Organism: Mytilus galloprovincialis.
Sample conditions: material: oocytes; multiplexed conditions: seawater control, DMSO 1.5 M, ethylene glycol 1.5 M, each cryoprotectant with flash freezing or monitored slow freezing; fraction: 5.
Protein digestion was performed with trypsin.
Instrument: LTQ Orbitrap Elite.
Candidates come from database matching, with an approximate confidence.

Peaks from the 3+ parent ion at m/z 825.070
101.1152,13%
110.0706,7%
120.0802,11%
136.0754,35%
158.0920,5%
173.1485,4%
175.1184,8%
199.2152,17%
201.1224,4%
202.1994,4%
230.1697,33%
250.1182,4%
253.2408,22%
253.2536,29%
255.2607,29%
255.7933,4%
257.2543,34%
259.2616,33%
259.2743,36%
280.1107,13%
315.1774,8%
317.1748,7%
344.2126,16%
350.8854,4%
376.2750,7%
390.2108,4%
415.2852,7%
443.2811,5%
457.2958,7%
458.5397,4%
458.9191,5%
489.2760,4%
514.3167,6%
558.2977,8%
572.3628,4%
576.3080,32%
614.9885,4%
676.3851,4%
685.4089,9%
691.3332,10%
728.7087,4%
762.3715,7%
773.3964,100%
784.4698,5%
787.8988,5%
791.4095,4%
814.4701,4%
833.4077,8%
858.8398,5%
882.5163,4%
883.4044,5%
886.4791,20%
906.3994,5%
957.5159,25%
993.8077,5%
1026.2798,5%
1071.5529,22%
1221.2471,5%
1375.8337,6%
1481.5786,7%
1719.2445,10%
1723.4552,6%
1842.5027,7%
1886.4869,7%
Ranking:
* [TMT6plex]-NIGSGDIANYVC[Carbamidomethyl]FAAN[Deamidated]SVGTGR (prob. 99%)
Mods: a TMT 6/10/11-plex tag on the N-terminus, carbamidomethylation on C12 and deamidation on N16; Molecular formula: C102[13C]4H166N29[15N]O36S; Calculated mass: 2472.1906 Da; Matched intensity: 47%; Backbone bonds with an ion: 14 of 21; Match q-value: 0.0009; Organism: Mytilus galloprovincialis
Peak annotations: 773.3964 is b6 | 136.0754 is immonium Y | 230.1697 is tag ion | 576.3080 is y6 | 957.5159 is b8 | 1071.5529 is b9 | 886.4791 is b7 | 344.2126 is b1 | 120.0802 is immonium F | 691.3332 is y7 | 315.1774 is y3-H2O | 175.1184 is y1 | 833.4077 is y9 | 558.2977 is y6-H2O | 457.2958 is b2 | 762.3715 is y8 | 514.3167 is b3 | 158.0920 is y1-NH3 | 390.2108 is y4 | 489.2760 is y5